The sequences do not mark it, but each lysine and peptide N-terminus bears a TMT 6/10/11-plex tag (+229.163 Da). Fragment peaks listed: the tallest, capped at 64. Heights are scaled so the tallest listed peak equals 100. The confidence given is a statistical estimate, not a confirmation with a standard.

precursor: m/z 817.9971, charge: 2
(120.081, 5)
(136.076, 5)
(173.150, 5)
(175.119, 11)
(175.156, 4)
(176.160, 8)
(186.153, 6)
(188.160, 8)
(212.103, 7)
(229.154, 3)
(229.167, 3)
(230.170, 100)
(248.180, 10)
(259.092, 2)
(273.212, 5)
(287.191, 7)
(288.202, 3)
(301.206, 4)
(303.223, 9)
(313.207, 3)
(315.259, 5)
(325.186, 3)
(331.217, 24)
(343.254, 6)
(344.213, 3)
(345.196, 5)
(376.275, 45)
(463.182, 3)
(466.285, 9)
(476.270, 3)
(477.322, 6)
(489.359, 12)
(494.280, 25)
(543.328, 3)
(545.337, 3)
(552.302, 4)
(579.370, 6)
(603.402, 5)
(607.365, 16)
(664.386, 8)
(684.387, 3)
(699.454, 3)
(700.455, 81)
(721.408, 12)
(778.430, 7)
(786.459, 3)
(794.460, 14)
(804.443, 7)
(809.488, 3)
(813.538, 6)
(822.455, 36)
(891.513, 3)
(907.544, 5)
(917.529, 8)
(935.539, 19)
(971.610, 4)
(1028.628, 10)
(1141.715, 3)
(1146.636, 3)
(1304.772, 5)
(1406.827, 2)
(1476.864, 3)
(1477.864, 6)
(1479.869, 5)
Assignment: TYLGGTIPNLK
Certainty: 99%
Formula: C70[13C]8H129N15[15N]2O20; Calculated monoisotopic mass: 1633.9809 Da; Precursor error: -0.8 ppm; Share of listed intensity explained: 75%; Bond coverage: 10 of 10; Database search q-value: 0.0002; Source protein: Protein crumbs (crb, P10040)
What each peak is: 376.28 y1 +K | 489.36 y2 +L | 603.40 y3 +N | 700.46 y4 +P | 813.54 y5 +I | 971.61 y7 +GT | 1028.63 y8 +G | 1141.72 y9 +L | 1304.77 y10 +Y | 331.22 b1 +T | 494.28 b2 +Y | 607.37 b3 +L | 664.39 b4 +G | 721.41 b5 +G | 822.46 b6 +T | 935.54 b7 +I | 1146.64 b9 +PN | 476.27 b2-H2O | 804.44 b6-H2O | 917.53 b7-H2O | 303.22 a1 | 466.29 a2 | 579.37 a3 | 794.46 a6 | 907.54 a7 | 809.49 p-NH3^2 | 212.10 int PN | 325.19 int IPN | 136.08 imm. Y | 230.17 intact tag

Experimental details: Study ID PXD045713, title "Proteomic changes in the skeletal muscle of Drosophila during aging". Species of origin: Drosophila melanogaster. Recorded for this sample: run type: fraction series; strain: w1118; material: thorax (skeletal muscle), male; mixed conditions: age 1 week and 8 weeks; fraction: 10. Proteins were subjected to digestion with trypsin. Run on Orbitrap Fusion, fragmented with HCD.